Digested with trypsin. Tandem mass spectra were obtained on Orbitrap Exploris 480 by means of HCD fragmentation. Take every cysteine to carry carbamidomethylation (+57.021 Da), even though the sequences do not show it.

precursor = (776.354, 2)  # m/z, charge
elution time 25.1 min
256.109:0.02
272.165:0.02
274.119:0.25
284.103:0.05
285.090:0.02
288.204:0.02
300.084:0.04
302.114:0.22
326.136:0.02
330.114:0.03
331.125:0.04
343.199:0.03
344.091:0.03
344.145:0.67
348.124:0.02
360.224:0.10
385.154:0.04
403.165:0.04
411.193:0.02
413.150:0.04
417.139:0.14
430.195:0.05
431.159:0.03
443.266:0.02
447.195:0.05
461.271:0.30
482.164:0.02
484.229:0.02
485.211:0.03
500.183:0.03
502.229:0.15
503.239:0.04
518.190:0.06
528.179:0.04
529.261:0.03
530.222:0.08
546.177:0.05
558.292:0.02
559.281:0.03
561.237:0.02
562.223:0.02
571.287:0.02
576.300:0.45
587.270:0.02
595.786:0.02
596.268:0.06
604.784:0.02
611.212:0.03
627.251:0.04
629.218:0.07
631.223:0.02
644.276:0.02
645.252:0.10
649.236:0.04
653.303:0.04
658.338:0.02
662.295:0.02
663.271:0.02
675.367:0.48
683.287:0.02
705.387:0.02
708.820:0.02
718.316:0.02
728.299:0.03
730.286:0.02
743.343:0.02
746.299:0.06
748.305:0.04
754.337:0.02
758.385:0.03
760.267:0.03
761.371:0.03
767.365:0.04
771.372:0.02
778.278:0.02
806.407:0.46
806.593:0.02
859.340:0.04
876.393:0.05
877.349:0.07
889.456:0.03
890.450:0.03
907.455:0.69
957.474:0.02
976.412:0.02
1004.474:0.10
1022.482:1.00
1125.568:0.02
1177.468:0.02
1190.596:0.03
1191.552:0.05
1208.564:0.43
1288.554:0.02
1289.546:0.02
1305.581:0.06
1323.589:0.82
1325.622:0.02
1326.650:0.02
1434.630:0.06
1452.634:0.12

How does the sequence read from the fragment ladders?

The precursor at m/z 776.354 with charge 2+ has a neutral mass of 1550.693 Da.

y ions read from the C-terminal end; the starting point is water plus a proton (19.018):
y? 360.224: +341.206 = a gap that this step does not resolve
y? 461.271: +101.047 = T
y? 576.300: +115.029 = D
y? 675.367: +99.067 = V
y? 806.407: +131.040 = M
y? 907.455: +101.048 = T
y? 1022.482: +115.027 = D
y? 1208.564: +186.082 = W
y? 1323.589: +115.025 = D
y? 1452.634: +129.045 = E
MH+ - last y ion: 99.07 = V

From the N-terminus, the b series, with one proton (1.007) as its origin:
b? 344.145: +343.138 = a gap that this step does not resolve
b? 530.222: +186.077 = W
b? 645.252: +115.030 = D
b? 746.299: +101.047 = T
b? 976.412: +230.113 = possibly M + V (order not shown)

Putting the steps together: VEDWDTMVDT[gap 341.206]. This is not a full sequence.

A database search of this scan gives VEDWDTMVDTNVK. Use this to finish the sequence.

NVK weighs 341.206, for the gap of 341.206.
Peptide mass: 1550.692 Da (calculated).

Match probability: 99%
Annotated peaks:
int DW-CO 274.119
int DW 302.114
b3-H2O 326.136
int DTM-H2O 330.114
int DTN 331.125
y3-NH3 343.199
b3 344.145
int DTM 348.124
y3 360.224
int DWD 417.139
int VDTN 430.195
int EDW 431.159
y4-H2O 443.266
y4 461.271
a4 502.229
int DWDT 518.190
b4 530.222
y5-H2O 558.292
y5 576.300
y10-NH3²⁺ 596.268
y10²⁺ 604.784
b5 645.252
y6-NH3 658.338
y11²⁺ 662.295
y6 675.367
b6 746.299
y7 806.407
y8 907.455
b8 976.412
y9-H2O 1004.474
y9 1022.482
y10 1208.564
y11-H2O 1305.581
y11 1323.589
y12-H2O 1434.630
y12 1452.634